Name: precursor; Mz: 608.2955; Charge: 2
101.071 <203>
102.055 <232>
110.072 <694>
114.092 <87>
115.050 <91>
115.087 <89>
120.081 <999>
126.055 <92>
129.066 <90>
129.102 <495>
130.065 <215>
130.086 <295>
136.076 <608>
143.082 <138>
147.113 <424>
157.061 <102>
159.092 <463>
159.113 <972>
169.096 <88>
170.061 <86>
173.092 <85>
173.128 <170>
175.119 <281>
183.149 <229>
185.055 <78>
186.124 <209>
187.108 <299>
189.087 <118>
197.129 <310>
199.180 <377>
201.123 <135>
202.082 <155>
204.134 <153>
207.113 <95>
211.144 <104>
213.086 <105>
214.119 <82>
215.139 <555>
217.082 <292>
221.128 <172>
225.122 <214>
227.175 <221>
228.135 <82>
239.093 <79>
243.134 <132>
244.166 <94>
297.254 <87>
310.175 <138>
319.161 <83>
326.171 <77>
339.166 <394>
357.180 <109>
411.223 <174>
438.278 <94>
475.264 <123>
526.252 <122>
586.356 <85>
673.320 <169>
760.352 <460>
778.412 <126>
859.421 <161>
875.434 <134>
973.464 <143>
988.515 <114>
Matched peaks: a1 102.055, imm F 120.081, y1-H2O 129.102, y1-NH3 130.086, imm Y 136.076, y1 147.113, a2 215.139, b2-H2O 225.122, b2 243.134, y2 310.175, b3-H2O 339.166, b3 357.180, y3 411.223, y4 526.252, y5 673.320, y6 760.352, y7 859.421, y8 973.464
Best match: ELNVSFDTYK, firm
Explained intensity: 41%
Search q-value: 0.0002
Source protein: LD36051p (CG10057, Q9VBX4)
Taxon: Drosophila melanogaster
Neutral mass: 1214.576 Da
Residues the ladder does not order: E1-L2

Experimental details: Sample species: Drosophila melanogaster. Proteins were proteolysed with trypsin. Which instrument and fragmentation? Q Exactive and HCD.